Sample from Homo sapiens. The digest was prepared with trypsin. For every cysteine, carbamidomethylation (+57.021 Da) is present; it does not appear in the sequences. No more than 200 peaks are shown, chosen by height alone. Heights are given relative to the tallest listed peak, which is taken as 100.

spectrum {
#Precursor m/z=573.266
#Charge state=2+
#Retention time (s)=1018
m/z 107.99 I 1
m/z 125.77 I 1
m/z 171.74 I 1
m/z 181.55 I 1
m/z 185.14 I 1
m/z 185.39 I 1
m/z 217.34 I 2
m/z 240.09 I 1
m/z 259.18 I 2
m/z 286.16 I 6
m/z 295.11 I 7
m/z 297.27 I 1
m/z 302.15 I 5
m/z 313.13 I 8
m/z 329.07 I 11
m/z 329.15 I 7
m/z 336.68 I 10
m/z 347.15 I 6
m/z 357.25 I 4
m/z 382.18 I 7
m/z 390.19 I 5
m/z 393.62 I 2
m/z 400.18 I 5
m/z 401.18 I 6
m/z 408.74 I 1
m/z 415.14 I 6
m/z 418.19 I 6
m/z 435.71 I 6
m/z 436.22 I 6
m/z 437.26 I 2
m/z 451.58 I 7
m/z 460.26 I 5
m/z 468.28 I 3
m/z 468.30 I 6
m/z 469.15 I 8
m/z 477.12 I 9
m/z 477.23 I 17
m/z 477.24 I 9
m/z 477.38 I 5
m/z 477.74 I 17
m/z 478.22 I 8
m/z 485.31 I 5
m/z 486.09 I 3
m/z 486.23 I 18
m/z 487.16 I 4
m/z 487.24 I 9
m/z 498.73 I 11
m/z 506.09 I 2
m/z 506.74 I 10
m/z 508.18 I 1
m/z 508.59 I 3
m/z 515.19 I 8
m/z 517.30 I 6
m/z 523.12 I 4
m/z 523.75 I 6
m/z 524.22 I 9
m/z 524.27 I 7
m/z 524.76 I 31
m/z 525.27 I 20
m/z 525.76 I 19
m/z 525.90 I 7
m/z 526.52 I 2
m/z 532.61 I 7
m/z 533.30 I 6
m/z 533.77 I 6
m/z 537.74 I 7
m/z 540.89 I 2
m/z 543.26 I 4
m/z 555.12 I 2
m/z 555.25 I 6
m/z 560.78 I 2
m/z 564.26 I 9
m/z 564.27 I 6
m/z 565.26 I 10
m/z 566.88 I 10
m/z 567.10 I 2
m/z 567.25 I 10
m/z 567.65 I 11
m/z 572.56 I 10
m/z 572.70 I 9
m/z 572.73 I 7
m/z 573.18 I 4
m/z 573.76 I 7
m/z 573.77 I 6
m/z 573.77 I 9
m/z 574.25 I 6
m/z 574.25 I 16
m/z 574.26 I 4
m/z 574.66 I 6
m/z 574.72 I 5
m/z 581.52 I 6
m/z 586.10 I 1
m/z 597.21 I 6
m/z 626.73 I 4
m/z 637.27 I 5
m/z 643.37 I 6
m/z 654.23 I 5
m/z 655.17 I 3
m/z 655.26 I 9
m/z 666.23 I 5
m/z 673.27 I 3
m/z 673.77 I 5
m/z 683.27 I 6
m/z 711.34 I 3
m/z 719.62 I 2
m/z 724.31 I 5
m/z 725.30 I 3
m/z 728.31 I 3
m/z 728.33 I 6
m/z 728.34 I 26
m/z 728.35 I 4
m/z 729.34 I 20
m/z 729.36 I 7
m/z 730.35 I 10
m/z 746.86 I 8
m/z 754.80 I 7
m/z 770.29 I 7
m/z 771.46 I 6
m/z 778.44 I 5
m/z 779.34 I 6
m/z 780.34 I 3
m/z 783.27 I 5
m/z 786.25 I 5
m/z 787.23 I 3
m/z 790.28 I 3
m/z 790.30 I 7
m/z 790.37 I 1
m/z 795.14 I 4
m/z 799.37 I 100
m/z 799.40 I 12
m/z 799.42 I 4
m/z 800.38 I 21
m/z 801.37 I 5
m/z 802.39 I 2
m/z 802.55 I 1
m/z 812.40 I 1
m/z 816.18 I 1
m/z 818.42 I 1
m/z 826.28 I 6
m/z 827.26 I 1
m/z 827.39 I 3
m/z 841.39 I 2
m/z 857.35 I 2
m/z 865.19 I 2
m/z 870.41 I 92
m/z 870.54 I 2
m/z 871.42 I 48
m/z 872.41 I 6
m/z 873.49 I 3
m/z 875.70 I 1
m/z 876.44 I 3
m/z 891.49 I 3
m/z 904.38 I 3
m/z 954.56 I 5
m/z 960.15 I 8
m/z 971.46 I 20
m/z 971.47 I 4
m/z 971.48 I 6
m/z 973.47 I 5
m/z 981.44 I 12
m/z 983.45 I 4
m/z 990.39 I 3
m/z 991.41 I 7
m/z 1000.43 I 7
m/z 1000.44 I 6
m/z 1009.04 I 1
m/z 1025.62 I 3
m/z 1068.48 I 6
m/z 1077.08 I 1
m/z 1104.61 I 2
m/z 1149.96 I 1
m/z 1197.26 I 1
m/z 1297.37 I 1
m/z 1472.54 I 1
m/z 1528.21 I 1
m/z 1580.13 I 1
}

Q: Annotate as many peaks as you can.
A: 357.25 -> y3 +PIK, 485.31 -> y4 +Q, 728.34 -> y5 +Y(ph), 799.37 -> y6 +A, 870.41 -> y7 +A, 435.71 -> y7^2+, 971.46 -> y8 +T, 486.23 -> y8^2+, 347.15 -> b4, 418.19 -> b5 +A, 468.28 -> y4-17, 477.23 -> y8-18^2+, 329.15 -> b4-18, 400.18 -> b5-18, 524.27 -> prec-98^2+, 564.26 -> prec-18^2+, 487.16 -> internal-TAAY(ph), 436.22 -> y7^2+ M+1, 800.38 -> y6 M+1, 871.42 -> y7 M+1, 872.41 -> y7 M+2

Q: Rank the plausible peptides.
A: SSTAAY(ph)QPIK (prob. 99%)

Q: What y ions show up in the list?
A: y3, y4, y5, y6, y7 and y8.